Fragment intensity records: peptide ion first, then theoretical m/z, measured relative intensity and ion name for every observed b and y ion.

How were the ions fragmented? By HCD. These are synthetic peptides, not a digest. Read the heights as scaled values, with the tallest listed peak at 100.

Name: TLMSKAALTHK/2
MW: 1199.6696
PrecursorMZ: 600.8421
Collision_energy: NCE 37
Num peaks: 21
147.113 62 y1
215.139 100 b2
284.172 35 y2
346.180 5 b3
352.194 3 b7++
384.740 4 y7++
385.219 31 y3
428.256 11 y8++
433.212 3 b4
493.776 15 y9++
498.303 13 y4
550.318 4 y10++
561.307 4 b5
569.341 23 y5
632.344 9 b6
640.378 55 y6
703.381 11 b7
768.473 17 y7
816.465 4 b8
855.505 47 y8
986.545 50 y9

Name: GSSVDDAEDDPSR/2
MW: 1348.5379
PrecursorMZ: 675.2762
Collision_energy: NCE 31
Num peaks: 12
145.061 7 b2
175.119 15 y1
232.093 8 b3
359.204 52 y3
474.231 18 y4
559.733 11 y10++
589.258 27 y5
718.300 28 y6
789.337 39 y7
904.364 39 y8
1019.391 100 y9
1118.460 17 y10

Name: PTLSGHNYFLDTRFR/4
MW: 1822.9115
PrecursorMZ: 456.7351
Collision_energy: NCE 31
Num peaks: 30
175.119 4 y1
199.108 6 b2
239.648 1 y3++
290.172 100 y4++
297.156 5 b6++
322.187 2 y2
347.685 1 y5++
354.177 6 b7++
404.227 2 y6++
435.709 6 b8++
456.898 6 y10+++
475.906 3 y11+++
477.761 8 y7++
504.916 14 y12+++
509.243 3 b9++
542.611 12 y13+++
559.293 11 y8++
576.294 8 y14+++
579.336 5 y4
593.304 2 b6
616.315 23 y9++
623.299 2 b11++
684.844 3 y10++
694.363 1 y5
707.347 1 b7
713.355 8 y11++
756.871 29 y12++
813.413 1 y13++
870.410 1 b8
1017.479 1 b9

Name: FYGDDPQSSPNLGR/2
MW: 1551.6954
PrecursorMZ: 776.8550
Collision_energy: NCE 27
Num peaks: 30
175.119 3 y1
232.140 18 y2
311.139 38 b2
345.224 4 y3
368.160 9 b3
429.725 1 y8++
459.267 3 y4
478.251 48 y9++
483.187 11 b4
535.765 7 y10++
556.320 55 y5
593.278 1 y11++
598.214 38 b5
621.789 7 y12++
643.352 29 y6
695.267 1 b6
703.321 15 y13++
730.384 33 y7
823.326 6 b7
858.443 8 y8
910.358 4 b8
955.496 100 y9
997.390 6 b9
1070.522 14 y10
1185.549 6 y11
1208.485 1 b11
1242.571 37 y12
1321.570 2 b12
1378.591 1 b13
1405.634 1 y13

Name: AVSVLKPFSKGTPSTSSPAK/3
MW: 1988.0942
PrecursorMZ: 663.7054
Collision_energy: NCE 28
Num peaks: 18
147.113 18 y1
171.113 45 b2
258.145 25 b3
315.203 20 y3
357.213 12 b4
387.703 26 y8++
470.297 15 b5
530.785 14 y11++
608.358 24 b12++
677.346 11 y7
696.362 63 y14++
760.409 44 y15++
774.399 76 y8
816.951 43 y16++
875.447 24 y9
910.002 100 y18++
932.468 37 y10
1391.717 16 y14

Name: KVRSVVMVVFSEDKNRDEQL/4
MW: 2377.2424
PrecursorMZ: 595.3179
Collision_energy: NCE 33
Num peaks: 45
132.102 24 y1
192.640 1 b3++
228.171 1 b2
236.156 2 b4++
260.160 9 y2
285.690 19 b5++
330.669 1 y5++
335.224 61 b6++
384.272 3 b3
389.203 4 y3
400.744 71 b7++
411.578 1 b11+++
450.278 73 b8++
451.738 8 y7++
471.304 3 b4
493.907 1 y12+++
499.813 21 b9++
509.252 13 y8++
570.372 26 b5
573.347 5 b10++
573.773 7 y9++
616.863 1 b11++
617.289 46 y10++
660.331 8 y5
664.023 5 b17+++
669.441 42 b6
681.384 1 b12++
690.823 100 y11++
707.037 5 b18+++
717.700 2 y18+++
738.898 1 b13++
740.357 84 y12++
749.723 3 b19+++
750.723 10 y19+++
774.374 16 y6
789.892 40 y13++
800.481 37 b7
855.412 24 y14++
899.549 21 b8
902.469 8 y7
904.946 3 y15++
998.618 5 b9
1017.496 7 y8
1146.539 3 y9
1233.571 3 y10

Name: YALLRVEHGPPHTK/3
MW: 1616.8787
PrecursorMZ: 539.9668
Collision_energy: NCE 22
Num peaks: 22
147.113 6 y1
235.108 26 b2
248.160 12 y2
318.677 9 y6++
348.192 7 b3
387.206 14 y7++
423.248 6 b7++
482.272 2 y4
491.777 38 b8++
520.288 30 b9++
568.814 3 b10++
579.312 24 y10++
579.325 24 y5
635.854 24 y11++
636.346 44 y6
685.870 24 b12++
692.396 100 y12++
727.915 40 y13++
773.405 5 y7
845.488 13 b7
982.547 2 b8
1039.568 2 b9

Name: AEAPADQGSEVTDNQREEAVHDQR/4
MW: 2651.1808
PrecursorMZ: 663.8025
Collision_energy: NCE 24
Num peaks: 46
201.087 48 b2
272.124 22 b3
278.135 1 y4++
303.178 11 y2
327.670 1 y5++
363.188 1 y6++
369.177 1 b4
418.204 1 y3
427.709 1 y7++
440.214 1 b5
461.224 1 y11+++
533.249 1 y13+++
555.263 1 y4
566.271 1 y14+++
609.286 2 y15+++
634.311 1 y10++
638.296 2 y16+++
654.332 1 y5
657.303 8 y17+++
683.299 1 b7
691.332 2 y11++
699.990 5 y18+++
725.369 1 y6
738.332 7 y19+++
740.321 1 b8
748.845 2 y12++
762.011 8 y20+++
784.011 1 b22+++
794.362 100 y21+++
799.369 6 y13++
818.041 37 y22+++
827.353 1 b9
835.374 1 b16++
848.904 3 y14++
854.411 1 y7
861.055 1 y23+++
899.896 1 b17++
913.425 2 y15++
956.396 1 b10
956.941 1 y16++
964.417 1 b18++
985.452 4 y17++
1049.470 1 b20++
1049.481 1 y18++
1106.994 1 y19++
1142.513 1 y20++

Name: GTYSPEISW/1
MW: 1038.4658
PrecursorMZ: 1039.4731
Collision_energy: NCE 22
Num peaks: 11
292.129 1 y2
322.140 1 b3
405.213 3 y3
409.172 6 b4
506.225 2 b5
631.309 100 y5
635.267 21 b6
718.341 24 y6
748.351 94 b7
835.383 44 b8
881.404 6 y7